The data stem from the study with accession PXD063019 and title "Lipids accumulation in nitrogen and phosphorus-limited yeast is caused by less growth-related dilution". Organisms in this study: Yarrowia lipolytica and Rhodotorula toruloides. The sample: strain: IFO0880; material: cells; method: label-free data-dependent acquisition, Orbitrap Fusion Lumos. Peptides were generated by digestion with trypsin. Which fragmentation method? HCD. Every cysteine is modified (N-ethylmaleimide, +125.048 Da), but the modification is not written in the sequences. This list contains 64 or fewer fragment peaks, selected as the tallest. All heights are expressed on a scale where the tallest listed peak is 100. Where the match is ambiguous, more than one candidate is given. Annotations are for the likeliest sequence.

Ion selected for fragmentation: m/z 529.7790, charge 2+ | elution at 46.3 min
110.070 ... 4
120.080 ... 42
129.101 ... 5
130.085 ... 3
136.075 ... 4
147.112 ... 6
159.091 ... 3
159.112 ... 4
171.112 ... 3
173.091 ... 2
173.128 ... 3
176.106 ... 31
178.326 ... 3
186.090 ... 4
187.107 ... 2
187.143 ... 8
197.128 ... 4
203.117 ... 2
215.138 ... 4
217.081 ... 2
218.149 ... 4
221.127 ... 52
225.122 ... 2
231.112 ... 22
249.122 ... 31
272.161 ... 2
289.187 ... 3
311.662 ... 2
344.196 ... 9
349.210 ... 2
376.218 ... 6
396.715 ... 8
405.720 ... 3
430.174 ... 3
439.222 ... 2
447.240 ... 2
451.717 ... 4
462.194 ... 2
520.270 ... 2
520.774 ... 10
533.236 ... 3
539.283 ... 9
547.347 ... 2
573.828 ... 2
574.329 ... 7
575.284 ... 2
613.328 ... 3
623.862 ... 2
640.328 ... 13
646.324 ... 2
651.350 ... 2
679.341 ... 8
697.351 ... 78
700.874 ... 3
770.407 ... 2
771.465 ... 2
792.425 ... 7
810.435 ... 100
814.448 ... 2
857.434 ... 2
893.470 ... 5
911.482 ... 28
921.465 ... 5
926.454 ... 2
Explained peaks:
  147.112 y1
  218.149 y2
  289.187 y3
  376.218 y4
  539.283 y5
  640.328 y6
  697.351 y7
  810.435 y8
  405.720 y8²⁺
  911.482 y9
  249.122 b2
  520.270 b5
  129.101 y1-H2O
  130.085 y1-NH3
  272.161 y3-NH3
  311.662 y6-H2O²⁺
  679.341 y7-H2O
  792.425 y8-H2O
  396.715 y8-H2O²⁺
  893.470 y9-H2O
  447.240 y9-H2O²⁺
  231.112 b2-H2O
  344.196 b3-H2O
  221.127 a2
  520.774 prec-H2O²⁺
  171.112 internal LG
  187.143 internal TL-CO
  197.128 internal TL-H2O
  215.138 internal TL
  120.080 Imm-F
  136.075 Imm-Y
Rank 1: FTLGTYSAAK
Posterior probability: 99%
Chemical formula: C49H75N11O15; Theoretical neutral mass: 1057.5444 Da; Error: -0.9 ppm; Matched intensity: 81%; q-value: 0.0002; Precursor neutral mass: 1057.543 Da; Order not shown by the fragments: none